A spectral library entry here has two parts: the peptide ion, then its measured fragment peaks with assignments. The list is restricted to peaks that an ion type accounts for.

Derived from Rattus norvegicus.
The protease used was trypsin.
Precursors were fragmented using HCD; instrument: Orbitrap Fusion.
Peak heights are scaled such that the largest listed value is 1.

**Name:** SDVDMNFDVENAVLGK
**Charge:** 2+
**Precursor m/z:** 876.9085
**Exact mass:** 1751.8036
Mass,rel. int.,Annotation
944.505,1.000,y9
1091.577,0.951,y10
1205.624,0.855,y11
317.218,0.760,y3
417.160,0.754,b4
204.134,0.659,y2
730.410,0.571,y7
203.066,0.484,b2
829.486,0.421,y8
1451.698,0.378,y13
416.287,0.325,y4
120.081,0.318,immonium F
601.364,0.272,y6
1336.649,0.264,y12
215.103,0.234,int DV
147.113,0.198,y1
129.102,0.198,y1-H2O
302.134,0.188,b3
548.204,0.182,b5
662.243,0.167,b6
1188.587,0.165,y11-NH3
487.324,0.154,y5
399.151,0.152,b4-H2O
361.116,0.122,int DMN
Probability: 0.99